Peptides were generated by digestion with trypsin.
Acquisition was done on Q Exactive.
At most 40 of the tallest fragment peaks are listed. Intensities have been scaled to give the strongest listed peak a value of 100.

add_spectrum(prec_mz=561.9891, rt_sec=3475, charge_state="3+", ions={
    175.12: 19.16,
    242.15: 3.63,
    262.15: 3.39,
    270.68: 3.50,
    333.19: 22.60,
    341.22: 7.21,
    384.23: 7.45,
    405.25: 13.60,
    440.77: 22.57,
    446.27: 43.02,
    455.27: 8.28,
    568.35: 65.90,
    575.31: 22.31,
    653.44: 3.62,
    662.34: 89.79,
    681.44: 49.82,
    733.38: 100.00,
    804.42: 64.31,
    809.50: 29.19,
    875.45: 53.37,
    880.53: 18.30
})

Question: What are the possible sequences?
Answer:
#1 IRNALLQAAASELASR (99%)

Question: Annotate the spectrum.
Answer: 175.12 = y(1), 242.15 = LQ internal, 262.15 = y(2), 333.19 = y(3), 341.22 = b(6)++, 405.25 = b(7)++, 440.77 = b(8)++, 446.27 = y(4), 455.27 = b(4), 568.35 = b(5), 575.31 = y(5), 653.44 = a(6), 662.34 = y(6), 681.44 = b(6), 733.38 = y(7), 804.42 = y(8), 809.50 = b(7), 875.45 = y(9), 880.53 = b(8)

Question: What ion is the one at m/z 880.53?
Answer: That peak, m/z 880.53, is b(8): the first 8 residues (IRNALLQA), charge 1+.

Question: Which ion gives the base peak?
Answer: The annotation at m/z 733.38 is y(7), which stands for the last 7 residues (ASELASR), charge 1+.